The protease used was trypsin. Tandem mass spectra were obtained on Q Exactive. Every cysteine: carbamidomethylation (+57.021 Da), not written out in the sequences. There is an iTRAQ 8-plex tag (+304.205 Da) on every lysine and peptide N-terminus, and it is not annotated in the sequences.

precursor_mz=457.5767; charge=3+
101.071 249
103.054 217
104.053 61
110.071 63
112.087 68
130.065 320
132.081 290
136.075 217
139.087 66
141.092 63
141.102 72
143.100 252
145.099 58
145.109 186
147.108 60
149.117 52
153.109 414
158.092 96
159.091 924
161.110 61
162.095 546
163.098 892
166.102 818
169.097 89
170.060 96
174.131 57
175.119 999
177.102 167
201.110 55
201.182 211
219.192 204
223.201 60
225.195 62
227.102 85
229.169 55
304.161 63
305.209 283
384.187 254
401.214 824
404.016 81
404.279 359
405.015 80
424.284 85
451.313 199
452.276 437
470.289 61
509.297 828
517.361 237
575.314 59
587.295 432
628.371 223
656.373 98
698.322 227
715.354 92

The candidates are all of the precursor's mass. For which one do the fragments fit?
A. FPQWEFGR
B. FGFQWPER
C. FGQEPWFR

FGFQWPER, listed as B.

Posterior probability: 0.99
Explained peaks: 101.071 (Imm-Q); 112.087 (Imm-R-NH3); 158.092 (y1-NH3); 159.091 (Imm-W); 175.119 (y1); 201.110 (y3++); 227.102 (internal PE); 304.161 (y2); 384.187 (y3-NH3); 401.214 (y3); 424.284 (a1); 452.276 (b1); 509.297 (b2); 587.295 (y4); 628.371 (a3); 656.373 (b3); 698.322 (y5-NH3); 715.354 (y5)